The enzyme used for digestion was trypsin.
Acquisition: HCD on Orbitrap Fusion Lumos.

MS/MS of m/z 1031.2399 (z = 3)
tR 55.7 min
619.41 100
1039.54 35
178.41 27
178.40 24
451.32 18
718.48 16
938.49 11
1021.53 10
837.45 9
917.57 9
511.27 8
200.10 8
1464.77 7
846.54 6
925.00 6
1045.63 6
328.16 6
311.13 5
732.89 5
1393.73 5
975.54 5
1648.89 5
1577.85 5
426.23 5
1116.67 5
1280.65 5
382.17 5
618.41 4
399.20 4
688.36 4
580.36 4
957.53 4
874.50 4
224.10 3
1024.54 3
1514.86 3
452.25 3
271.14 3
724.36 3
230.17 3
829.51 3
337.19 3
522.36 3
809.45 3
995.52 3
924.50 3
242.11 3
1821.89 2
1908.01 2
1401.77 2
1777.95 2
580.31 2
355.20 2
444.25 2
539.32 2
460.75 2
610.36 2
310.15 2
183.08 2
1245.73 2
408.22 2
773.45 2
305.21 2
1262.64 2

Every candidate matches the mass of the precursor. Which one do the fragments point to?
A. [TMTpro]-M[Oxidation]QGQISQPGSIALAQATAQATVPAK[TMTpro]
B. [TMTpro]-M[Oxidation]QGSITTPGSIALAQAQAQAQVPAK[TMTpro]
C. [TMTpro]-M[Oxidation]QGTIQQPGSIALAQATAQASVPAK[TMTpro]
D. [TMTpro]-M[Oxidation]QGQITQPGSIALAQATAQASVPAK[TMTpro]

B, [TMTpro]-M[Oxidation]QGSITTPGSIALAQAQAQAQVPAK[TMTpro].

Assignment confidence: secure
Peak identities: y1 (451.32), y2 (522.36), y3 (619.41), y4 (718.48), y5 (846.54), y6 (917.57), y7 (1045.63), y8 (1116.67), y12 (1514.86), b1 (452.25), b2 (580.31), b4 (724.36), b5 (837.45), b6 (938.49), b7 (1039.54), b10 (1280.65), b11 (1393.73), b12 (1464.77), b13 (1577.85), b14 (1648.89), y5-NH3 (829.51), b5-CH4SO (773.45), b6-CH4SO (874.50), b7-CH4SO (975.54), b7-H2O (1021.53), b10-H2O (1262.64), a5 (809.45), internal AQ (200.10), internal PGS-H2O (224.10), internal PGS (242.11), internal AQA (271.14), internal QAQ (328.16), internal PGSI (355.20), internal AQAQ (399.20), internal PGSIA (426.23), internal PGSIAL (539.32), tag ion (305.21)